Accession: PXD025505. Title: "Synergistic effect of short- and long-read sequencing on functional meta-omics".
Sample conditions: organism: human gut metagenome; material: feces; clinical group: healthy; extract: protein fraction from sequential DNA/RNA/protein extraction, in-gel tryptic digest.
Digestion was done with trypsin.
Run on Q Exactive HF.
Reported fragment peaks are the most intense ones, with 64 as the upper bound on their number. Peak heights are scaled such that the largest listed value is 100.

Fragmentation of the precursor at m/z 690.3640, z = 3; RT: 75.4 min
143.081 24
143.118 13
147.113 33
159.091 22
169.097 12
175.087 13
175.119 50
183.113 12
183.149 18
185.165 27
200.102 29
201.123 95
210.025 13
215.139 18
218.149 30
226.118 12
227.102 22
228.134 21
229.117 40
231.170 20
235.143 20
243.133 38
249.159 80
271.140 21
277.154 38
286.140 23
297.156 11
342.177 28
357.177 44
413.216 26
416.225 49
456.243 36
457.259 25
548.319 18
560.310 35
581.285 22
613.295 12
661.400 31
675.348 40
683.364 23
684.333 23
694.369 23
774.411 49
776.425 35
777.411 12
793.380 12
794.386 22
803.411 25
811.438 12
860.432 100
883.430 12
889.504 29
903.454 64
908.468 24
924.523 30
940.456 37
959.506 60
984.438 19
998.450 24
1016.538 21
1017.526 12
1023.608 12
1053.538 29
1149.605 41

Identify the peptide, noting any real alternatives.
LEKEDPIDILEVDNTAVR
Estimated probability: 0.99
Competing matches: none

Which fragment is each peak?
{"y(1)": 175.119, "a(2)": 215.139, "b(2)": 243.133, "b(7)++": 413.216, "y(5)": 560.310, "y(6)": 675.348, "y(7)": 774.411, "b(14)-H2O++": 803.411, "y(8)": 903.454, "b(8)": 940.456, "y(9)": 1016.538, "b(9)": 1053.538, "b(10)-NH3": 1149.605}

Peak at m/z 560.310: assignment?
m/z 560.310 is labelled y(5), which refers to the last 5 residues (NTAVR), charge 1+.